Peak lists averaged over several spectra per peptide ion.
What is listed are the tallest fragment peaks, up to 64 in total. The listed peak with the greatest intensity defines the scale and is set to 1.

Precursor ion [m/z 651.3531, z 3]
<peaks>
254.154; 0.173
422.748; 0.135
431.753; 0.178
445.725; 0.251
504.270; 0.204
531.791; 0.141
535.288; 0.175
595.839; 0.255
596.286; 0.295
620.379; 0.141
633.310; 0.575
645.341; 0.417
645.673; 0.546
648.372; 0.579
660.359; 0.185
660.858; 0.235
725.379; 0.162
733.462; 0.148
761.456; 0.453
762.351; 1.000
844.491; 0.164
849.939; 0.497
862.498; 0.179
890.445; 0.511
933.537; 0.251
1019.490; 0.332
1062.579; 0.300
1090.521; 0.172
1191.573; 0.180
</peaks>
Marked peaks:
- y4, 504.270
- y5 +E, 633.310
- y6 +E, 762.351
- y7 +K, 890.445
- y7++, 445.725
- y8 +E, 1019.490
- y9 +A, 1090.521
- y10 +T, 1191.573
- y10++, 596.286
- y15++, 849.939
- b2 +PR, 254.154
- b5 +PPS, 535.288
- b6 +L, 648.372
- b7 +L, 761.456
- b8 +T, 862.498
- b8++, 431.753
- b9 +A, 933.537
- b10 +E, 1062.579
- b10++, 531.791
- b11++ +K, 595.839
- b12++ +E, 660.359
- b8-H2O, 844.491
- b8-H2O++, 422.748
- a6, 620.379
- a7, 733.462
- prec-H2O+++, 645.341
- prec-NH3+++, 645.673
- b12++ iso1, 660.858
Suggested sequence: PRPPSLLTAEKEEEISR
Confidence: very high
PTMs: none
Calculated mass: 1951.0375 Da
Intensity explained: 98%
Backbone bonds with an ion: 10 of 16

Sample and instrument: Sample from Zea mays. The technique used to fragment the peptides was CID.